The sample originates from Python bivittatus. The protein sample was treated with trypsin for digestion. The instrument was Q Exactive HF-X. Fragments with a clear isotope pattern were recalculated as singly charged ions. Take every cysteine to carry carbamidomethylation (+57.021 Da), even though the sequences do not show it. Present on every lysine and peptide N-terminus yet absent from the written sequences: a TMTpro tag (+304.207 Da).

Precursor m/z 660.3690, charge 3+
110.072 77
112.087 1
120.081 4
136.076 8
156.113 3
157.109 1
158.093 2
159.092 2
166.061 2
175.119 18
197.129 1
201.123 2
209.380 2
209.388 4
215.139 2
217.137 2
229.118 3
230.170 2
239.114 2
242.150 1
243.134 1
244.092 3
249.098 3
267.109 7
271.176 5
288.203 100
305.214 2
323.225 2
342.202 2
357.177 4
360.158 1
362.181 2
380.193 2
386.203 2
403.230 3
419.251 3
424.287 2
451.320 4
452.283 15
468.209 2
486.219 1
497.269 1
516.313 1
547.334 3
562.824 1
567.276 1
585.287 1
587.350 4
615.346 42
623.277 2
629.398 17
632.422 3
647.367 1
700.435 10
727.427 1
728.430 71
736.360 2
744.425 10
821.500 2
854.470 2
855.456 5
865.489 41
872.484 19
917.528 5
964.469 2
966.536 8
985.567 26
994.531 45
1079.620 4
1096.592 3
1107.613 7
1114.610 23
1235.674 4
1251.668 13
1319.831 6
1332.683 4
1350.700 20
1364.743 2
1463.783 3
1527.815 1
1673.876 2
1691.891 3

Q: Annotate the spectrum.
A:
* 110.07 = imm(H)
* 112.09 = imm(R-NH3)
* 120.08 = imm(F)
* 136.08 = imm(Y)
* 157.11 = y1-H2O
* 158.09 = y1-NH3
* 175.12 = y1
* 201.12 = internal DL-CO
* 215.14 = internal EI-CO
* 229.12 = internal DL
* 239.11 = internal HE-CO
* 242.15 = internal IQ
* 243.13 = internal EI
* 244.09 = internal QD
* 249.10 = internal HE-H2O
* 267.11 = internal HE
* 271.18 = y2-NH3
* 288.20 = y2
* 305.21 = intact tag
* 342.20 = internal DLI
* 357.18 = internal IQD
* 362.18 = internal IHE-H2O
* 380.19 = internal IHE
* 386.20 = y3-NH3
* 403.23 = y3
* 424.29 = a1
* 452.28 = b1
* 486.22 = internal EIQD
* 516.31 = y4
* 587.35 = a2
* 615.35 = b2
* 629.40 = y5
* 700.44 = a3
* 728.43 = b3
* 744.43 = y6
* 854.47 = y7-H2O
* 855.46 = y7-NH3
* 865.49 = b4
* 872.48 = y7
* 966.54 = a5
* 985.57 = y8
* 994.53 = b5
* 1079.62 = a6
* 1096.59 = y9-H2O
* 1107.61 = b6
* 1114.61 = y9
* 1235.67 = b7
* 1251.67 = y10
* 1332.68 = b8-H2O
* 1350.70 = b8
* 1364.74 = y11
* 1463.78 = b9
* 1527.82 = y12
* 1673.88 = b11-H2O
* 1691.89 = b11

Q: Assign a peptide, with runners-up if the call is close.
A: FYIHEIQDLIDIR (prob. 0.99)

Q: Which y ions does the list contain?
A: y1, y2, y3, y4, y5, y6, y7, y8, y9, y10, y11 and y12.

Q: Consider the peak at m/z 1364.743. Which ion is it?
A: The ion observed at m/z 1364.743 is y11. It represents the last 11 residues (IHEIQDLIDIR), charge 1+.

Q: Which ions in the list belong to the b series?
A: b1, b2, b3, b4, b5, b6, b7, b8, b9 and b11.

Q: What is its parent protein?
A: Probable E3 ubiquitin-protein ligase HERC4 isoform X1 (HERC4, A0A9F5MPY7), residues 619 to 631.